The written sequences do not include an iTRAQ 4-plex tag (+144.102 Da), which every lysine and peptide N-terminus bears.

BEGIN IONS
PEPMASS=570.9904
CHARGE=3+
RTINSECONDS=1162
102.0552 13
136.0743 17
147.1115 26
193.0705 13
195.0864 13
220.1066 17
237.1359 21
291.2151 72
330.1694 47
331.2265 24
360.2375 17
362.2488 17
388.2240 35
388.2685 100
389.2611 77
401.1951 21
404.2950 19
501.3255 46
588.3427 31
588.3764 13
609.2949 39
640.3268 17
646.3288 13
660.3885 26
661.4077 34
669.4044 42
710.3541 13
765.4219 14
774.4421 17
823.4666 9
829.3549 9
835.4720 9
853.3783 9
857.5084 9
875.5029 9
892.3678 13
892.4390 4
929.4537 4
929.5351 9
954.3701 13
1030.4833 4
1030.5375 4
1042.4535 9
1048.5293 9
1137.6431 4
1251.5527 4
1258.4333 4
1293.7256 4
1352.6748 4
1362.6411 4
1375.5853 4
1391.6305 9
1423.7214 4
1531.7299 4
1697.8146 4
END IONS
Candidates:
1. SGVISVSTATEFPK - confident
Modifications: only the fixed ones
Elemental formula: C71[13C]6H127N17[15N]2O24
Calculated monoisotopic mass: 1709.9443 Da
Mass error: +2.9 ppm
Measured neutral mass: 1709.949 Da
Residues the ladder does not order: S1-V3, V6-S7, T10-F12
Peak identities: y1 (291.2151) | y2 (388.2685) | y5 (765.4219) | b3 (388.2240) | b4 (501.3255) | b5 (588.3427) | b7 (774.4421) | b8 (875.5029) | b6-H2O (669.4044) | b8-H2O (857.5084) | a3 (360.2375) | imm(E) (102.0552)

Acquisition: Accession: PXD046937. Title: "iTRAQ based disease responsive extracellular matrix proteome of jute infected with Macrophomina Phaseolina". The sample was sourced from Corchorus olitorius. Digestion protease: trypsin. Instrument | TripleTOF 6600.